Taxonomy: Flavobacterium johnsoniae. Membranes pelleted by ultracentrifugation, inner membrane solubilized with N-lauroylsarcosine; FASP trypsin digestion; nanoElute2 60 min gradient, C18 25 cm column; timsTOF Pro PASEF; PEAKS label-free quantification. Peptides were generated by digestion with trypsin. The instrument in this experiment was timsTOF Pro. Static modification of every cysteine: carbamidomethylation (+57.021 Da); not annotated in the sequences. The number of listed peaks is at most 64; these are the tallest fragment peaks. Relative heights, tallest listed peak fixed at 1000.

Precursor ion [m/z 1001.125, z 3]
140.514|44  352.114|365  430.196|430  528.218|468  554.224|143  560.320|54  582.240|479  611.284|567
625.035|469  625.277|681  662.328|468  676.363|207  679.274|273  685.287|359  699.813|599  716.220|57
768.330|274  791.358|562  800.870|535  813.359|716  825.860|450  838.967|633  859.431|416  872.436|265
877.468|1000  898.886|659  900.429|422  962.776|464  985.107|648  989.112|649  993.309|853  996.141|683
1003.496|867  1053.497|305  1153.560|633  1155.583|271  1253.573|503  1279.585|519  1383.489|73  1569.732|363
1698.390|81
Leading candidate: NPTNAPAFSADYFTTSYFESNLDLGMK - 60%
Neutral mass: 3000.353 Da
Identified fragments: y6 at 676.363 | y10 at 1153.560 | b9 at 900.429 | y8-H2O at 859.431 | y23-NH3^2+ at 1279.585